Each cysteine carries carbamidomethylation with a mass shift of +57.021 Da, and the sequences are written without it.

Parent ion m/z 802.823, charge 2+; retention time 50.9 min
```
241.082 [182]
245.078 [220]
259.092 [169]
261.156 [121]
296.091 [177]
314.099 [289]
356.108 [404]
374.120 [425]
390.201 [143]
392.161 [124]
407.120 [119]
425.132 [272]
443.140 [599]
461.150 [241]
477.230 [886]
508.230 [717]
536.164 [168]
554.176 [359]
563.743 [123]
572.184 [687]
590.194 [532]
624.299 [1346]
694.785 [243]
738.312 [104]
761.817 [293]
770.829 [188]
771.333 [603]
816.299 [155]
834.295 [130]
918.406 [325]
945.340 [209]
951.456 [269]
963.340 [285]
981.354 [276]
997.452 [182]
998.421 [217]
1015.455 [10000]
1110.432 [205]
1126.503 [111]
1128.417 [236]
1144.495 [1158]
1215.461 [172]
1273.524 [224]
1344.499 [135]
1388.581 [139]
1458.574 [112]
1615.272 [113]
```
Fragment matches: 261.16 is y2, 390.20 is y3, 477.23 is y4, 624.30 is y5, 771.33 is y6, 918.41 is y7, 1015.46 is y8, 508.23 is y8 2+, 1144.50 is y9, 1273.52 is y10, 1388.58 is y11, 694.79 is y11 2+, 738.31 is y12 2+, 461.15 is b4, 590.19 is b5, 981.35 is b8, 1128.42 is b9, 1215.46 is b10, 1344.50 is b11, 951.46 is y8-CH4SO, 997.45 is y8-H2O, 998.42 is y8-NH3, 1126.50 is y9-H2O, 563.74 is y9-H2O 2+, 1458.57 is y12-NH3, 314.10 is b3-H2O, 443.14 is b4-H2O, 572.18 is b5-H2O, 816.30 is b7-H2O, 963.34 is b8-H2O, 770.83 is prec-CH4SO 2+, 241.08 is internal EE-H2O, 245.08 is internal DE, 259.09 is internal EE, 356.11 is internal DEE-H2O, 374.12 is internal DEE, 392.16 is internal PFM(ox)
Interpretation: ESDEEPFM(ox)FSENK (firm, 99%)
Modifications: oxidation on M8; Explained intensity: 92%; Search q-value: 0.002; Species: Plasmodium falciparum; Neutral mass: 1603.631 Da

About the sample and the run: Species of origin: Plasmodium falciparum 3D7. Recorded for this sample: material: schizonts (in human erythrocytes); extract: anti-HA immunoprecipitate, SDS-PAGE gel band; fraction: gel band F. Enzymatic digestion was performed using trypsin. How were the spectra acquired? On Orbitrap Fusion Lumos, using CID.